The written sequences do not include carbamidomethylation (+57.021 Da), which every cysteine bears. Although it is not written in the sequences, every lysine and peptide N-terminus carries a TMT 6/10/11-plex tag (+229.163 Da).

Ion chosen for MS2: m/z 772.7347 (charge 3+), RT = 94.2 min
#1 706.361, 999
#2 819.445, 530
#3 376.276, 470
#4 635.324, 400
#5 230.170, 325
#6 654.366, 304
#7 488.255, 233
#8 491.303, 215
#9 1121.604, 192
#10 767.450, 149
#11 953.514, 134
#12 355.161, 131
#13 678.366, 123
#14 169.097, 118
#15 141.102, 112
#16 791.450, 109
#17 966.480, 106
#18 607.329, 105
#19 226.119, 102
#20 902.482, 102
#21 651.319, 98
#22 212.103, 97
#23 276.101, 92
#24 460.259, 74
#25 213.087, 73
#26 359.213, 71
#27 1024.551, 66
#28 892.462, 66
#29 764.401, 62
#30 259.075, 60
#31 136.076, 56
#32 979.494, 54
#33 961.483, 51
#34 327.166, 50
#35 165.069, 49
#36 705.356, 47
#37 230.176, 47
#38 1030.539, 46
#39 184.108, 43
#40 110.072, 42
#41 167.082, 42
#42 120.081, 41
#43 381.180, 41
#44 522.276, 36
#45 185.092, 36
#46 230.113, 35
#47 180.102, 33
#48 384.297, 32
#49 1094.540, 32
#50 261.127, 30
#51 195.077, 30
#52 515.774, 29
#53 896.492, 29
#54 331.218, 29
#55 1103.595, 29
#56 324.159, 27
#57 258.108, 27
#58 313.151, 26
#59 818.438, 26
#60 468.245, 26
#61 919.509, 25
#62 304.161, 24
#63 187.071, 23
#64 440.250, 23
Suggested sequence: EEFAIM(ox)QTPAGELYDK
Confidence: 99%
Alternative assignments: none in contention
Elemental formula: C98[13C]8H164N20[15N]2O33S; Matched intensity: 85%; Bonds covered: 15 of 15; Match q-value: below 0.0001; Protein: Stalled ribosome sensor GCN1 (GCN1, Q92616); Protein positions: 761-776; Precursor neutral mass: 2315.182 Da; Order not shown by the fragments: none
Identified fragments: imm(F) = 120.08; imm(Y) = 136.08; int PA-CO = 141.10; int PA = 169.10; int GE = 187.07; int QT-H2O = 212.10; int PAG = 226.12; int QT = 230.11; whole tag = 230.17; int AGE = 258.11; int IM(ox) = 261.13; int M(ox)Q = 276.10; int QTP = 327.17; a1 = 331.22; int PAGE = 355.16; b1 = 359.21; y1 = 376.28; a2 = 460.26; int PAGEL = 468.25; b2 = 488.26; y2 = 491.30; a3 = 607.33; b3 = 635.32; y3 = 654.37; a4 = 678.37; b4 = 706.36; y4 = 767.45; a5 = 791.45; b5 = 819.45; y5 = 896.49; b6-CH4SO = 902.48; y6 = 953.51; b6 = 966.48; y15++ = 979.49; y7 = 1024.55; b7-CH4SO = 1030.54; b7 = 1094.54; y8-H2O = 1103.60; y8 = 1121.60

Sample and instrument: Origin (species): Homo sapiens. Sample details: run type: fraction series; material: cells; fraction: 3. The enzyme used for digestion was trypsin. Measured on Q Exactive HF (HCD).